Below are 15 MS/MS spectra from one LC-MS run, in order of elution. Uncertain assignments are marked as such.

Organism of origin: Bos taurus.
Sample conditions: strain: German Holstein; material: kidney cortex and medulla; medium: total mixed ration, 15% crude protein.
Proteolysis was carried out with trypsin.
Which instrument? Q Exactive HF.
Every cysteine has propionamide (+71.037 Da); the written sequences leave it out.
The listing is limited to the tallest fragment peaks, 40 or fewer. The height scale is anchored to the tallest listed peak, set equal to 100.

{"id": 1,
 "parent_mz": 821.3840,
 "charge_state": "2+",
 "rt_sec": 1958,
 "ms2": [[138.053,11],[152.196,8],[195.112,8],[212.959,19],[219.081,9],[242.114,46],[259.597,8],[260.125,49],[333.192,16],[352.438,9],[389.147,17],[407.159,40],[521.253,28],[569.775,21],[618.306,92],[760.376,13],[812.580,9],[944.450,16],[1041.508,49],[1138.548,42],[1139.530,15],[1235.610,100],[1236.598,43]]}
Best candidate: STAM(+15.99)PPPPGSSGPEWK (probable)
Monoisotopic mass: 1640.7505 Da | Mass error: +1.8 ppm | Matched intensity: 80% | Measured neutral mass: 1640.753 Da
Ions assigned: 195.112 -> int PP; 219.081 -> int AM(+15.99); 242.114 -> b(3)-H2O; 260.125 -> b(3); 333.192 -> y(2); 389.147 -> b(4)-H2O; 407.159 -> b(4); 521.253 -> y(10)^2; 569.775 -> y(11)^2; 618.306 -> y(12)^2; 944.450 -> y(9); 1041.508 -> y(10); 1138.548 -> y(11); 1235.610 -> y(12)

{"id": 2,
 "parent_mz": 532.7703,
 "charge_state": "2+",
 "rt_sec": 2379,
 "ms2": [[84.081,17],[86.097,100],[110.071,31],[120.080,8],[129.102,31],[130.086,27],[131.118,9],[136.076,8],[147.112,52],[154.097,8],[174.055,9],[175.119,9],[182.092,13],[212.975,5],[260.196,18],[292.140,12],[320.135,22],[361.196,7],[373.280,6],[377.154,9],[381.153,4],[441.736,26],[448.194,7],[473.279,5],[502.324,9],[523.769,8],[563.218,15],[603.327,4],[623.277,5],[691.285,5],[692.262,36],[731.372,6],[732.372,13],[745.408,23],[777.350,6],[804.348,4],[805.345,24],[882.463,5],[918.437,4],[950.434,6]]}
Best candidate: QTSMDELLK (probable)
Monoisotopic mass: 1063.5220 Da | Mass error: +3.8 ppm | Matched intensity: 59% | Measured neutral mass: 1063.526 Da
Ions assigned: 84.081 -> imm. K-NH3; 86.097 -> imm. L/I; 129.102 -> y(1)-H2O; 130.086 -> y(1)-NH3; 147.112 -> y(1); 260.196 -> y(2); 373.280 -> y(3); 448.194 -> b(4); 502.324 -> y(4); 523.769 -> prec-H2O^2; 563.218 -> b(5); 692.262 -> b(6); 731.372 -> y(6)-NH3; 777.350 -> a(7); 805.345 -> b(7); 918.437 -> b(8)

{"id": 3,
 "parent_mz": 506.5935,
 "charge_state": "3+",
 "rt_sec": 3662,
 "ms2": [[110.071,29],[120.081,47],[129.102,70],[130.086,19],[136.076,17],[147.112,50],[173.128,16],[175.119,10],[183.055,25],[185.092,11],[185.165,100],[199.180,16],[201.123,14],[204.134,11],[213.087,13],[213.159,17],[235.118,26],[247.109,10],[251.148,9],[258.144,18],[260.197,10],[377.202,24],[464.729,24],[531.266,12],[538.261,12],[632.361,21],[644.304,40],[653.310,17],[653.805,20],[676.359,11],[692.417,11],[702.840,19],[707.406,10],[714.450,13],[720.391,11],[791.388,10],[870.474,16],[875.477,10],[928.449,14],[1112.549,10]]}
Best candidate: LVETFHDWITEK (confident)
Monoisotopic mass: 1516.7562 Da | Mass error: +1.6 ppm | Matched intensity: 62% | Measured neutral mass: 1516.759 Da
Ions assigned: 110.071 -> imm. H; 120.081 -> imm. F; 129.102 -> y(1)-H2O; 130.086 -> y(1)-NH3; 147.112 -> y(1); 185.165 -> a(2); 213.159 -> b(2); 258.144 -> y(2)-H2O; 377.202 -> y(3); 464.729 -> y(7)^2; 538.261 -> y(8)^2; 644.304 -> y(10)-H2O^2; 653.310 -> y(10)^2; 676.359 -> y(5); 702.840 -> y(11)^2; 791.388 -> y(6); 928.449 -> y(7)

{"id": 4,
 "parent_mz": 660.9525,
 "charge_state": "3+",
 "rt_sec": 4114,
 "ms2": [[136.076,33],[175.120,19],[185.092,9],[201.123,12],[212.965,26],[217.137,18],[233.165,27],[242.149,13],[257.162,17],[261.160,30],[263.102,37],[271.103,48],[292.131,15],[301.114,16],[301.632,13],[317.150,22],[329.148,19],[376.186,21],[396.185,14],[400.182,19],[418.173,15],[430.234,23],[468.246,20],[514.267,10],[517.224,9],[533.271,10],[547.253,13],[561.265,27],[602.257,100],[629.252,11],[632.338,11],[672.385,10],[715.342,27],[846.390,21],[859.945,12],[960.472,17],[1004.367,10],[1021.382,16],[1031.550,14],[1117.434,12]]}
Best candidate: YQQGGNEDEIMLPSFHD isolated at M+1 (probable)
Monoisotopic mass: 1978.8367 Da | Matched intensity: 40% | Measured neutral mass: 1979.836 Da (M+1 peak)
Ions assigned: 136.076 -> imm. Y; 271.103 -> y(2); 292.131 -> b(2); 301.114 -> int GNE; 301.632 -> y(5)^2; 418.173 -> y(3); 602.257 -> y(5); 715.342 -> y(6); 846.390 -> y(7); 1004.367 -> b(9)-NH3; 1021.382 -> b(9); 1117.434 -> b(10)-NH3

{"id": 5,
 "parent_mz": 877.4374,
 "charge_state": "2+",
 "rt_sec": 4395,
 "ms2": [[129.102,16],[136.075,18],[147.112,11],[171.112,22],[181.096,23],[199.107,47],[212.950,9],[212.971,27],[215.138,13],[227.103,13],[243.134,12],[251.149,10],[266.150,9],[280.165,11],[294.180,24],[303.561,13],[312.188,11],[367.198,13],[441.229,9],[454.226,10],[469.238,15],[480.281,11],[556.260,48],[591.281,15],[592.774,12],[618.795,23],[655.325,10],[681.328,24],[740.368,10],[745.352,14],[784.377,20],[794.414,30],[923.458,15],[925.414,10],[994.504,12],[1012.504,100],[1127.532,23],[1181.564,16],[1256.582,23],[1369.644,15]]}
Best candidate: VSPTIEDPGIFEHIEA (probable)
Monoisotopic mass: 1752.8570 Da | Mass error: +1.8 ppm | Matched intensity: 48% | Measured neutral mass: 1752.860 Da
Ions assigned: 266.150 -> b(3)-H2O; 294.180 -> int PTI-H2O; 312.188 -> int PTI; 367.198 -> b(4)-H2O; 441.229 -> int PTIE; 469.238 -> y(4); 480.281 -> b(5)-H2O; 556.260 -> int PTIED; 681.328 -> int PGIFEH; 745.352 -> y(6); 784.377 -> y(14)^2; 994.504 -> y(9)-H2O; 1012.504 -> y(9); 1127.532 -> y(10); 1256.582 -> y(11); 1369.644 -> y(12)

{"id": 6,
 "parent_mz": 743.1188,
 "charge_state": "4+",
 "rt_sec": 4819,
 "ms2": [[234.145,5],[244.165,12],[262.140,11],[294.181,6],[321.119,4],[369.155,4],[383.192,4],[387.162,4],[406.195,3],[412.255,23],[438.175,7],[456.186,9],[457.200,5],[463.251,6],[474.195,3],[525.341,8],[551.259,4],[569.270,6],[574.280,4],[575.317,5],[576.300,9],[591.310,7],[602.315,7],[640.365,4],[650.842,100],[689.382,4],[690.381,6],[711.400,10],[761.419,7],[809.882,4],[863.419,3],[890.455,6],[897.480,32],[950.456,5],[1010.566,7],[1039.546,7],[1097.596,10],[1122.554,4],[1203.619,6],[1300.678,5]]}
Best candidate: no reliable match
Measured neutral mass: 2968.446 Da

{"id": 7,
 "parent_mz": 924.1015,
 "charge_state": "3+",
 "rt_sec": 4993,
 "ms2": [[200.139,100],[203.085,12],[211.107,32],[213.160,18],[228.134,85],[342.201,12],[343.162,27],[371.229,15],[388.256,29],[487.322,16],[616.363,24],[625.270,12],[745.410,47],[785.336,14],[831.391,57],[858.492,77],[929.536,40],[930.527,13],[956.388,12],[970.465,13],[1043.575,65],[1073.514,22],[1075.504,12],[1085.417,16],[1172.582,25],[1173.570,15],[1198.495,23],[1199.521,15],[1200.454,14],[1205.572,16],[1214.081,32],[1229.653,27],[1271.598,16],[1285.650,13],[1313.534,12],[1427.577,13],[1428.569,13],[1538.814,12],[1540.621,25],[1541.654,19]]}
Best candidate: NLDPFNEHSDEELWNALEEVQLK isolated at M+1 (probable)
Monoisotopic mass: 2768.2930 Da | Matched intensity: 66% | Measured neutral mass: 2769.283 Da (M+1 peak)
Ions assigned: 200.139 -> a(2); 211.107 -> b(2)-NH3; 228.134 -> b(2); 343.162 -> b(3); 371.229 -> y(3)-NH3; 388.256 -> y(3); 487.322 -> y(4); 616.363 -> y(5); 625.270 -> int PFNEH; 745.410 -> y(6); 858.492 -> y(7); 929.536 -> y(8); 970.465 -> y(16)^2; 1043.575 -> y(9); 1205.572 -> y(20)-NH3^2; 1214.081 -> y(20)^2; 1229.653 -> y(10); 1271.598 -> y(21)^2; 1427.577 -> b(12); 1428.569 -> b(12) 13C

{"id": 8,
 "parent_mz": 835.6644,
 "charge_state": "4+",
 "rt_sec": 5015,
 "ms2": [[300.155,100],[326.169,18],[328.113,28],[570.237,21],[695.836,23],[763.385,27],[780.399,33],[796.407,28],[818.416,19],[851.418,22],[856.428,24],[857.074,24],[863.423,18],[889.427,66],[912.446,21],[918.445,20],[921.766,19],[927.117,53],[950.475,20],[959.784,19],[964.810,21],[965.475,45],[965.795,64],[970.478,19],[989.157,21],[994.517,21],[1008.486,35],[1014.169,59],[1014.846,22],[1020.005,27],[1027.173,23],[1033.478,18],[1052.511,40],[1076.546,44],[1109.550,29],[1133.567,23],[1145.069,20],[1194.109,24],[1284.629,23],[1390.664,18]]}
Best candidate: no peptide assigned
Measured neutral mass: 3338.628 Da

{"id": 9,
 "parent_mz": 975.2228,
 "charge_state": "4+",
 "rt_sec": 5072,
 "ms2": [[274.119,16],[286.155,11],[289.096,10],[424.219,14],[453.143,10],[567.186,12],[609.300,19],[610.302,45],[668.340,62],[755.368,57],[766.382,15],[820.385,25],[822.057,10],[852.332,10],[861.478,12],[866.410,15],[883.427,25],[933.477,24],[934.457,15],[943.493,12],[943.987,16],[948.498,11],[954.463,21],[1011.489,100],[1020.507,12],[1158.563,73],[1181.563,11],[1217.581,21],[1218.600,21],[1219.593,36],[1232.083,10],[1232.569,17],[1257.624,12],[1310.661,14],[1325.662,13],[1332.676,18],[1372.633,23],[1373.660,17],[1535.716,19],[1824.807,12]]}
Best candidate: DLDKANYLSQALQAGTVWVNCYDVFGAQSPFGGYK isolated at M+1 (probable)
Monoisotopic mass: 3895.8516 Da | Matched intensity: 73% | Measured neutral mass: 3896.862 Da (M+1 peak)
Ions assigned: 286.155 -> int VW; 289.096 -> int NC; 424.219 -> y(4); 453.143 -> int CYD; 567.186 -> int NCYD; 610.302 -> b(11)^2; 668.340 -> y(6); 755.368 -> y(7); 766.382 -> b(14)^2; 820.385 -> b(7); 866.410 -> y(8)-NH3; 883.427 -> y(8); 933.477 -> b(8); 954.463 -> y(9); 1011.489 -> y(10); 1020.507 -> b(9); 1158.563 -> y(11); 1181.563 -> b(21)^2; 1219.593 -> b(11); 1257.624 -> y(12); 1332.676 -> b(12); 1372.633 -> y(13); 1535.716 -> y(14)

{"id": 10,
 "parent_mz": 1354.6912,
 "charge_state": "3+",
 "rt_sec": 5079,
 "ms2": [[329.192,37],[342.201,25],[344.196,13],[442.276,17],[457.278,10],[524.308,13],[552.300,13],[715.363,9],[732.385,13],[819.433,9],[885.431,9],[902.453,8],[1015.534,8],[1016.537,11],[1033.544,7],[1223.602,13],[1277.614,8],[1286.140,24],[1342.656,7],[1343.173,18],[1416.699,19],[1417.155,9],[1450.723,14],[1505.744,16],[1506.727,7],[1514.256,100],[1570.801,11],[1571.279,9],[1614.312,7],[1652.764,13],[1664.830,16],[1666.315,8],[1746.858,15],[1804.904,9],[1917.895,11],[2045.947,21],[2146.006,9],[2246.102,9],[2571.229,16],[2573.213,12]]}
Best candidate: LEVLNYTSIPVFLPEVTVGAHQSDQVFQEFTELPGR isolated at M+2 (probable)
Monoisotopic mass: 4059.0629 Da | Matched intensity: 77% | Measured neutral mass: 4061.052 Da (M+2 peak)
Ions assigned: 329.192 -> y(3); 342.201 -> b(3); 344.196 -> int PVF; 442.276 -> y(4); 457.278 -> int IPVF; 552.300 -> b(5)-NH3; 715.363 -> b(6)-NH3; 732.385 -> b(6); 819.433 -> y(7); 902.453 -> b(8)-H2O; 1015.534 -> b(9)-H2O; 1016.537 -> b(9)-NH3; 1033.544 -> b(9); 1223.602 -> y(10); 1277.614 -> y(23)-NH3^2; 1286.140 -> y(23)^2; 1342.656 -> y(24)^2; 1450.723 -> y(12); 1505.744 -> y(27)-NH3^2; 1514.256 -> y(27)^2; 1570.801 -> y(28)^2; 1614.312 -> y(29)^2; 1652.764 -> y(14); 1664.830 -> y(30)^2; 1917.895 -> y(16); 2045.947 -> y(18); 2246.102 -> y(20); 2571.229 -> y(23)

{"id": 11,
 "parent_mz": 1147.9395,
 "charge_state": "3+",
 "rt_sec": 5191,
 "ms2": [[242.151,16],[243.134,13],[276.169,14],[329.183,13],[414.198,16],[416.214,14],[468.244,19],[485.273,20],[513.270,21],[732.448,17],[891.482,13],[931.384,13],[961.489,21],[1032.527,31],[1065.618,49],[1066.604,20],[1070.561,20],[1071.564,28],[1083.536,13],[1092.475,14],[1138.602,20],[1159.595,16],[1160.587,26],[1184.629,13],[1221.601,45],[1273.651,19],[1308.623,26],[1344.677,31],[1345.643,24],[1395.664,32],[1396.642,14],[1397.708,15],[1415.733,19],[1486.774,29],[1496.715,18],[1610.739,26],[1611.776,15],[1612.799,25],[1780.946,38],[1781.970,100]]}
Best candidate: SVFKPFIFVPNISQLLNTSSPTFELEDSVGK isolated at M+1 (possible)
Measured neutral mass: 3440.797 Da (M+1 peak)
Ions assigned: 329.183 -> int ISQ; 416.214 -> int LNTS; 1065.618 -> b(9); 1221.601 -> y(11); 1308.623 -> y(12); 1395.664 -> y(13); 1496.715 -> y(14); 1610.739 -> y(15)

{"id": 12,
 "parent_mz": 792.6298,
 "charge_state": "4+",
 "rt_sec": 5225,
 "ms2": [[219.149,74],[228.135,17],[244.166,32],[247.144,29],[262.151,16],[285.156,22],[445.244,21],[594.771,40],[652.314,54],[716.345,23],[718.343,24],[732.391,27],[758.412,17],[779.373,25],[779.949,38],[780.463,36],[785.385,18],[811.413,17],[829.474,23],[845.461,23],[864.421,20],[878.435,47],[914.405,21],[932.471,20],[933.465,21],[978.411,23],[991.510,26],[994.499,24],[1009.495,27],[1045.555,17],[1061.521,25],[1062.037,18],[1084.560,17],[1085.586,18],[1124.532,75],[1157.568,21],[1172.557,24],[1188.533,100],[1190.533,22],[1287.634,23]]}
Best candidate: FVPSFLSWYGAYLVNAYPLDM(+15.99)SQYYR isolated at M+1 (possible); FVPSFLSWYGAYLVN(+0.98)AYPLDM(+15.99)SQYYR (unlikely)
Measured neutral mass: 3166.490 Da (M+1 peak)
Ions assigned for the leading candidate: 219.149 -> a(2); 247.144 -> b(2); 285.156 -> int VNA; 445.244 -> int PSFL; 594.771 -> y(9)^2; 716.345 -> y(5); 914.405 -> y(7)-CH4SO; 978.411 -> y(7); 1124.532 -> y(9)-CH4SO; 1188.533 -> y(9)

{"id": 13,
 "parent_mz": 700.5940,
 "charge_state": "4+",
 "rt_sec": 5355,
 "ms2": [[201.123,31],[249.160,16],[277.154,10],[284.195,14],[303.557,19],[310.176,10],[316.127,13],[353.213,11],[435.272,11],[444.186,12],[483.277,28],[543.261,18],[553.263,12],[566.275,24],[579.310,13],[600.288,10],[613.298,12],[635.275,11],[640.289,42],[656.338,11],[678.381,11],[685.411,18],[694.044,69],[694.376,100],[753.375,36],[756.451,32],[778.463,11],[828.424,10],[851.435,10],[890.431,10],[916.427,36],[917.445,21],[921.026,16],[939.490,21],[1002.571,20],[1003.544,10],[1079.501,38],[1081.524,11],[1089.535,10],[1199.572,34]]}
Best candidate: GAWEVIGIEALTSDYLYYISNEYK isolated at M+2 (probable)
Monoisotopic mass: 2796.3534 Da | Matched intensity: 27% | Measured neutral mass: 2798.347 Da (M+2 peak)
Ions assigned: 284.195 -> int IGI; 310.176 -> y(2); 444.186 -> b(4); 543.261 -> b(5); 553.263 -> y(4); 640.289 -> y(5); 656.338 -> b(6); 753.375 -> y(6); 916.427 -> y(7); 1079.501 -> y(8)

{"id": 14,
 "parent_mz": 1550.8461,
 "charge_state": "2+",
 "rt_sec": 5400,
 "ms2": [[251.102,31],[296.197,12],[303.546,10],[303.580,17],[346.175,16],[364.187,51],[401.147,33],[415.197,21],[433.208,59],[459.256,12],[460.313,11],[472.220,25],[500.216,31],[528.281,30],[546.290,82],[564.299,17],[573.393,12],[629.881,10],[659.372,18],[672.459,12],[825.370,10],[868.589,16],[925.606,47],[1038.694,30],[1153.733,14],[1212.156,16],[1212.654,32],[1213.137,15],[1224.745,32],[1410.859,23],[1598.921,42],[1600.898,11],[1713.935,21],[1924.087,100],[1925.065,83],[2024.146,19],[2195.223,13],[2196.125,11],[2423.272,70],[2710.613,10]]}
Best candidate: SYLLSLPMGDVPIDGMSVADLGPVVLSLLK isolated at M+1 (confident)
Monoisotopic mass: 3098.6647 Da | Matched intensity: 71% | Measured neutral mass: 3099.678 Da (M+1 peak)
Ions assigned: 251.102 -> b(2); 296.197 -> int PVV; 346.175 -> b(3)-H2O; 364.187 -> b(3); 401.147 -> int PMGD; 459.256 -> b(4)-H2O; 460.313 -> y(4); 500.216 -> int PMGDV; 546.290 -> b(5)-H2O; 564.299 -> b(5); 573.393 -> y(5); 659.372 -> b(6)-H2O; 672.459 -> y(6); 868.589 -> y(8); 925.606 -> y(9); 1038.694 -> y(10); 1153.733 -> y(11); 1212.156 -> y(24)^2; 1212.654 -> y(24)^2 13C; 1224.745 -> y(12); 1410.859 -> y(14); 1598.921 -> y(16); 1713.935 -> y(17); 1924.087 -> y(19); 2195.223 -> y(22); 2423.272 -> y(24)

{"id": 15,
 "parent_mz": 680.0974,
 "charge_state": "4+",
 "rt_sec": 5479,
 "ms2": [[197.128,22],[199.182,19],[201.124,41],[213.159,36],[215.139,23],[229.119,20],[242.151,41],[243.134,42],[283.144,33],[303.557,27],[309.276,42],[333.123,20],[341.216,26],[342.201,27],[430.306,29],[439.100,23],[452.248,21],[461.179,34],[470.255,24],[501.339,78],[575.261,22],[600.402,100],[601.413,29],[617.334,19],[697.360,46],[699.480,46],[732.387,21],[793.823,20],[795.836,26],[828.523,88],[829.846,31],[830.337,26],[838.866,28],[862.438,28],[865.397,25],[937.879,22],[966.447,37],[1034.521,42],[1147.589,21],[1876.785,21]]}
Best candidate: NAM(+15.99)QIVGFMDHEAESVLEVVAAVLK isolated at M+1 (probable)
Monoisotopic mass: 2715.3612 Da | Matched intensity: 43% | Measured neutral mass: 2716.360 Da (M+1 peak)
Ions assigned: 242.151 -> int VAA; 333.123 -> b(3); 341.216 -> int QIV; 342.201 -> int VLE; 430.306 -> y(4); 461.179 -> b(4); 501.339 -> y(5); 600.402 -> y(6); 699.480 -> y(7); 828.523 -> y(8); 829.846 -> b(15)-H2O^2; 830.337 -> b(15)-NH3^2; 838.866 -> b(15)^2